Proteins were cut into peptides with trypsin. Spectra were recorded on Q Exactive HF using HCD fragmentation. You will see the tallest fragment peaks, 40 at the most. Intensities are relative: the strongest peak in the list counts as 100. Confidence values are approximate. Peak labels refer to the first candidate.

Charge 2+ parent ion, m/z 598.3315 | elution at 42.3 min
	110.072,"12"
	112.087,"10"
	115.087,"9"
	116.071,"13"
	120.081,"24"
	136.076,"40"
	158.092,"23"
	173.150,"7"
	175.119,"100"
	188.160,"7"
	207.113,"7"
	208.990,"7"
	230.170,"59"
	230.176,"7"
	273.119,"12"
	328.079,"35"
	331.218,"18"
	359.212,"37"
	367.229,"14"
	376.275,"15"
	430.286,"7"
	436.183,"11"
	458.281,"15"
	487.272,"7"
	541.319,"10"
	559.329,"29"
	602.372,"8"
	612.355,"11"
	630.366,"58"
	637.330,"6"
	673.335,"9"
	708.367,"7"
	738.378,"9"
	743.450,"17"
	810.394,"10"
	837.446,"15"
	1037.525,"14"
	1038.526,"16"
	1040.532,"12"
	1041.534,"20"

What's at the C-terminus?
R, that is, arginine.

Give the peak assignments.
mz,ion
175.119,y1
637.330,y5
738.378,y6
837.446,y7
359.212,b1
458.281,b2
559.329,b3
630.366,b4
743.450,b5
158.092,y1-NH3
273.119,y2-NH3
436.183,y3-NH3
541.319,b3-H2O
612.355,b4-H2O
331.218,a1
430.286,a2
602.372,a4
112.087,Imm-R-NH3
136.076,Imm-Y
230.170,cleaved tag

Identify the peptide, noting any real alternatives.
[TMT6plex]-EVTAIYDR
Assignment confidence: very strong

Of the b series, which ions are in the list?
b1, b2, b3, b4 and b5.

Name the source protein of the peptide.
Pre-mRNA-processing factor 39 (PRPF39, Q86UA1), residues 224 to 231.